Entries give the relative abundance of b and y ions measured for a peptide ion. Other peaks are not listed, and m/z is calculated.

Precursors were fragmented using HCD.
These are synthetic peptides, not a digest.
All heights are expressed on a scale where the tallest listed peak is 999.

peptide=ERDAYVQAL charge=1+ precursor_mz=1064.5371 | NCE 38
132.102 163 y1
286.151 488 b2
401.178 999 b3
472.215 209 b4
635.278 325 b5
862.405 511 b7
933.442 534 b8
935.495 767 y8

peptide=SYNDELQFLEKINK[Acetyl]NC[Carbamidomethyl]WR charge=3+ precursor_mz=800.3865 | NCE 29
175.119 340 y1
251.103 430 b2
580.803 130 y8^2
635.272 130 y4
645.325 130 y9^2
701.867 120 y10^2
775.401 709 y11^2
805.377 180 y5
839.430 340 y12^2
895.972 400 y13^2
919.420 649 y6
960.493 410 y14^2
1018.007 589 y15^2
1032.504 380 y7
1075.028 999 y16^2
1160.599 190 y8
1289.642 150 y9

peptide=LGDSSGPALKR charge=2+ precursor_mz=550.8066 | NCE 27
171.113 190 b2
175.119 220 y1
286.140 290 b3
292.698 20 y5^2
303.214 160 y2
321.208 50 y6^2
364.724 80 y7^2
373.172 140 b4
408.240 759 y8^2
416.298 80 y3
460.204 80 b5
465.754 709 y9^2
487.335 30 y4
494.265 999 y10^2
517.225 60 b6
584.388 450 y5
641.409 749 y6
685.315 30 b8
728.441 529 y7
798.399 60 b9
815.473 340 y8
926.494 40 b10
930.500 230 y9
987.522 310 y10

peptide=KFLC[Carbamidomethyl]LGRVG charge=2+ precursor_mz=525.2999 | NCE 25
175.108 10 y2
276.171 230 b2
331.209 20 y3
387.718 50 y7^2
388.230 180 y4
389.255 110 b3
438.250 120 b7^2
461.252 50 y8^2
487.784 120 b8^2
501.314 150 y5
549.285 40 b4
661.345 460 y6
719.391 10 b6
774.429 889 y7
921.497 999 y8

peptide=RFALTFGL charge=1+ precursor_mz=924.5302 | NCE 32
189.123 183 y2
304.177 478 b2
336.192 380 y3
375.214 464 b3
437.239 281 y4
488.298 549 b4
589.346 478 b5
736.414 380 b6
793.436 999 b7

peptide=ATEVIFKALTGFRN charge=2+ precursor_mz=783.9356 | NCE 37
173.092 230 b2
302.135 619 b3
401.203 529 b4
453.761 100 y8^2
493.252 150 y4
514.287 80 b5
594.299 220 y5
707.383 310 y6
778.421 729 y7
906.516 519 y8
1053.584 999 y9
1166.668 450 y10